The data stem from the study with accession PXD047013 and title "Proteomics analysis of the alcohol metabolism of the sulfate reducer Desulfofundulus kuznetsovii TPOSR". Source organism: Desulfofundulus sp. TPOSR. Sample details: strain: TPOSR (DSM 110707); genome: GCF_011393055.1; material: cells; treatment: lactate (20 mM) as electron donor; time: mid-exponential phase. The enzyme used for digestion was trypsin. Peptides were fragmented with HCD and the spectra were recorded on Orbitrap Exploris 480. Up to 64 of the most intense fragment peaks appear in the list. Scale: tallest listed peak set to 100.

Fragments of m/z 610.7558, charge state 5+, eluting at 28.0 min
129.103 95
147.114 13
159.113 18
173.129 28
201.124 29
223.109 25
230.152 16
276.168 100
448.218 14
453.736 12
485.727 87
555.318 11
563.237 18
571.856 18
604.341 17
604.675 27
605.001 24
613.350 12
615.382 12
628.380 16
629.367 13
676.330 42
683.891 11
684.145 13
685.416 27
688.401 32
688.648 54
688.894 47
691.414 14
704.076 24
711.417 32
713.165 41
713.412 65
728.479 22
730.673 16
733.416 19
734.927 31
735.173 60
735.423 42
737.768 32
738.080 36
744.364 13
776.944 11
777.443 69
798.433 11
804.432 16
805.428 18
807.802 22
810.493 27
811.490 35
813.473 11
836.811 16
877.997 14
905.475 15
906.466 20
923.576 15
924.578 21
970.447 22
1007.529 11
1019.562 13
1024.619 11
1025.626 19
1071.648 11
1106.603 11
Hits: {"LSVGGKSPLTGGIKEANAGGIASQKLANLGIK": "strong"}
Modifications: none | Chemical formula: C133H233N39O42 | Calculated mass: 3048.7295 Da | Precursor mass error: +4.3 ppm | Explained intensity: 25% | Backbone bonds with an ion: 15 of 31 | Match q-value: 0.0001
Identified fragments:
ion	m/z
y1	147.114
y3²⁺	159.113
y6	615.382
y7	728.479
y10	1071.648
y11²⁺	571.856
y12²⁺	628.380
y14²⁺	685.416
y17²⁺	813.473
y18²⁺	877.997
y22³⁺	704.076
y23³⁺	737.768
y25³⁺	807.802
y26³⁺	836.811
b2	201.124
b7	629.367
y1-H2O	129.103
a2	173.129
Apparently also in the isolation window: RLGLDGVVLTKLDGDTR, charge 3, m/z 610.02; its peaks: y2 276.168, y4 448.218, y6 676.330, b7 711.417, b8 810.493, y8 905.475, b9 923.576, b10 1024.619